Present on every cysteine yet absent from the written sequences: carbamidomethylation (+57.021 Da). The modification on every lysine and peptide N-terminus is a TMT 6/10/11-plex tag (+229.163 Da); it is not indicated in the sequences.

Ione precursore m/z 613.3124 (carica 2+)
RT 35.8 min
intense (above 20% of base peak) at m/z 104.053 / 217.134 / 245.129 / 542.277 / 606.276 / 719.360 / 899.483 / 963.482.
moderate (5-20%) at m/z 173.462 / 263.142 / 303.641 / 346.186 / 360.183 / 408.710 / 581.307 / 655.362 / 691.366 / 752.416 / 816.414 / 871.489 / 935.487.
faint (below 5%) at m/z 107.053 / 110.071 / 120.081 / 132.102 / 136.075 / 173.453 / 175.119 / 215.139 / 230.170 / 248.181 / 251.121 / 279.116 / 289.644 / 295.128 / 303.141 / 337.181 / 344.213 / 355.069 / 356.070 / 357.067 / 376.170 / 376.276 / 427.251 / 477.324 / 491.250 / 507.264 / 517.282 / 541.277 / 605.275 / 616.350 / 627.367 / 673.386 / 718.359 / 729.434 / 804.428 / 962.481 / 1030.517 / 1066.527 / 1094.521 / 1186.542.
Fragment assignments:
- y1, 132.102
- y2, 263.142
- y4, 507.264
- b1, 344.213
- b2, 491.250
- b3, 606.276
- b4, 719.360
- b5, 816.414
- b6, 963.482
- b7, 1094.521
- b2-CH4SO, 427.251
- b3-CH4SO, 542.277
- b4-CH4SO, 655.362
- b5-CH4SO, 752.416
- b6-CH4SO, 899.483
- a4, 691.366
- a6, 935.487
- a7, 1066.527
- internal-PF-CO, 217.134
- internal-PF, 245.129
- internal-FM-CO, 251.121
- internal-FM, 279.116
- internal-PFM, 376.170
- imm(M), 104.053
- imm(F), 120.081
- intact tag, 230.170
Best candidate: NM[Oxidation]DLPFML
Certainty: confident, 99%
Modifications: oxidation on M2; Chemical formula: C52[13C]4H89N10[15N]O15S2; Calculated monoisotopic mass: 1224.6086 Da; Share of listed intensity explained: 80%; Backbone bonds with an ion: 7 of 7; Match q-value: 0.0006; From protein: Radial spoke head protein 9 homolog (RSPH9, Q9H1X1); Location: 269-276; Taxon: Homo sapiens; Neutral mass: 1224.610 Da; Order not fixed by the main ion series: none

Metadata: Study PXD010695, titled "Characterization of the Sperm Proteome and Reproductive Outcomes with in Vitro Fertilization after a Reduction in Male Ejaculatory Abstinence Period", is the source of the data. Taxonomy: Homo sapiens. Digestion of the proteins employed trypsin. MS2 spectra: HCD, acquired on Orbitrap Fusion.